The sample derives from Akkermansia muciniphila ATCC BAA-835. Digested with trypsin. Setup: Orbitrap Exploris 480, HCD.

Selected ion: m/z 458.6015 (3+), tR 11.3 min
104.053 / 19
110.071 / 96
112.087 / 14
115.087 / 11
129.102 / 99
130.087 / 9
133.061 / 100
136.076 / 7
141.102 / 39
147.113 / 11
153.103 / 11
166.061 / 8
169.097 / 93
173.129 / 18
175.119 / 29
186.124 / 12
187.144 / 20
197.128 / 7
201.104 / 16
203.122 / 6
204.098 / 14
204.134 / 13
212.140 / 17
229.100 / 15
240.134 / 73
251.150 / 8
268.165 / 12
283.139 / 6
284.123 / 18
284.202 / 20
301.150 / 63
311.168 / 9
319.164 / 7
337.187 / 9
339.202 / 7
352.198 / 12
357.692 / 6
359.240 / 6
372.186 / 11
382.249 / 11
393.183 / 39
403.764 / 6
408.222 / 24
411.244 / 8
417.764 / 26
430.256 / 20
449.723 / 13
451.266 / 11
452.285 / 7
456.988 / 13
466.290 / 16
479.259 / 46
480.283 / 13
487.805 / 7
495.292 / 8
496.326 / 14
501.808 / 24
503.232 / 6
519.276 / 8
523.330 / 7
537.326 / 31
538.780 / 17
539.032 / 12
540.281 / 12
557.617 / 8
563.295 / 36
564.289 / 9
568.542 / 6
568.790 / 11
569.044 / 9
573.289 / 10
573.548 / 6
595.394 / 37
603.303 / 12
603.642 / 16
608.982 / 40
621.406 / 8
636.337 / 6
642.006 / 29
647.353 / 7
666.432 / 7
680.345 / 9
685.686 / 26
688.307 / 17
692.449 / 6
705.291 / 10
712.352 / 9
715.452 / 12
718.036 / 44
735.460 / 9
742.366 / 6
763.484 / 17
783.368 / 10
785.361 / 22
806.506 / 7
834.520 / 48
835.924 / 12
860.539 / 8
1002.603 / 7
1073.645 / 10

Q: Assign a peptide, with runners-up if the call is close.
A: KKAPAVPAAPAAPAN (0.99)

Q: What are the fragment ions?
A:
- 129.102: b(2) 2+
- 133.061: y(1)
- 204.098: y(2)
- 240.134: int(APA)
- 268.165: int(PAV)
- 283.139: y(3)-H2O
- 284.123: y(3)-NH3
- 301.150: y(3)
- 337.187: int(PAAP)
- 339.202: int(APAV)
- 372.186: y(4)
- 382.249: b(8) 2+
- 408.222: int(PAAPA)
- 417.764: b(9) 2+
- 466.290: b(10) 2+
- 479.259: int(PAAPAA)
- 496.326: b(5)
- 501.808: b(11) 2+
- 537.326: b(12) 2+
- 540.281: y(6)
- 595.394: b(6)
- 692.449: b(7)
- 763.484: b(8)
- 834.520: b(9)
- 1002.603: b(11)
- 1073.645: b(12)

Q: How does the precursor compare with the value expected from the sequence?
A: The calculated m/z comes out at 458.6015, for an error of 0.0 ppm.